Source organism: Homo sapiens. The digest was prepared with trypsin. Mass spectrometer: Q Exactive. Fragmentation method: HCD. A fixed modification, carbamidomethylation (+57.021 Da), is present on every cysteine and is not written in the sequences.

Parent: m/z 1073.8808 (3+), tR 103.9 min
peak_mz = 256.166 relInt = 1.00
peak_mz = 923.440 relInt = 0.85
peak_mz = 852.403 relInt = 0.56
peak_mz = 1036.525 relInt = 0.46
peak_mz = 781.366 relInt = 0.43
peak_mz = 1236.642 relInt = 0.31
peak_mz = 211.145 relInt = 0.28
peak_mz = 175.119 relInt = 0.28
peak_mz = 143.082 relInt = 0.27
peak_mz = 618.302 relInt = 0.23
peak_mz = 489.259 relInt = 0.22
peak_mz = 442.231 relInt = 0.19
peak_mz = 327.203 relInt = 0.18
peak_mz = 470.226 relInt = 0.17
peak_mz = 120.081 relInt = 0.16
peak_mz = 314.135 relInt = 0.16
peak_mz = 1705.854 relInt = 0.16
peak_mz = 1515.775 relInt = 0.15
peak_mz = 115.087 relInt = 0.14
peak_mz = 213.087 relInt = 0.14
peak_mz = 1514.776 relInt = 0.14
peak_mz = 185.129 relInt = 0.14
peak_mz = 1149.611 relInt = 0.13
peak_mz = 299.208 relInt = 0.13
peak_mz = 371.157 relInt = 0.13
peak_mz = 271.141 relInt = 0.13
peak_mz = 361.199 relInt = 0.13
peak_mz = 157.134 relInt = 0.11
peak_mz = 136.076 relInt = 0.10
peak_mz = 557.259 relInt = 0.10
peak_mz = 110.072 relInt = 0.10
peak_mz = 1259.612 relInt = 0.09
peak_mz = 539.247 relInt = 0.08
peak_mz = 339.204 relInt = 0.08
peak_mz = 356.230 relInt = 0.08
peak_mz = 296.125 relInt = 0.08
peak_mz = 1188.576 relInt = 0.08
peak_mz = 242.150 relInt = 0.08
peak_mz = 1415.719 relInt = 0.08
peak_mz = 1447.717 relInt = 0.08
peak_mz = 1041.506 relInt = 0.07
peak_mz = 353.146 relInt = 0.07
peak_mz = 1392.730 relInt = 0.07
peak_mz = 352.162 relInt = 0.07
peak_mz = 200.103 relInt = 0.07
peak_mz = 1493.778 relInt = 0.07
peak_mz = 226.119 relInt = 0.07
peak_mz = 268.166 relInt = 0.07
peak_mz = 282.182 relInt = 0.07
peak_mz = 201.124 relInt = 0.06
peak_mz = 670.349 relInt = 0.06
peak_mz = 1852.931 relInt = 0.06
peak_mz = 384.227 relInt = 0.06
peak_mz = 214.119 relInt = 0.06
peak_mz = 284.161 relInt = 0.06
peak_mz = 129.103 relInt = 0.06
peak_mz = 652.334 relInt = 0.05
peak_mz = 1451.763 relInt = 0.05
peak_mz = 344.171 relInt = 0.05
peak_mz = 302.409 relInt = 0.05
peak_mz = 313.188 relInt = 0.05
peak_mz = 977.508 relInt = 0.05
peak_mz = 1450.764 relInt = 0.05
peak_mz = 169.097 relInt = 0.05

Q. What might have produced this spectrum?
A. AALAGGTTM[Oxidation]ILDHVFPDTGVSLLAAYEQWR (confident, 99%)

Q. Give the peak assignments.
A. imm. H = 110.072, a2 = 115.087, imm. F = 120.081, imm. Y = 136.076, b2 = 143.082, AL-28 internal = 157.134, y1 = 175.119, AL internal = 185.129, SL internal = 201.124, PD internal = 213.087, LAG internal = 242.150, b3 = 256.166, PDT-18 internal = 296.125, a4 = 299.208, ALAG internal = 313.188, PDT internal = 314.135, b4 = 327.203, y2-17 = 344.171, DHV internal = 352.162, a5 = 356.230, y2 = 361.199, PDTG internal = 371.157, b5 = 384.227, PDTGV internal = 470.226, y3 = 489.259, PDTGVS internal = 557.259, y4 = 618.302, y5 = 781.366, y6 = 852.403, y7 = 923.440, y8 = 1036.525, y9 = 1149.611, y10 = 1236.642, y12 = 1392.730, y13 = 1493.778, b15 = 1514.776, b15 13C = 1515.775, y15 = 1705.854, y16 = 1852.931

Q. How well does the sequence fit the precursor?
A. Since the calculated m/z is 1073.8763, the error works out to +4.2 ppm.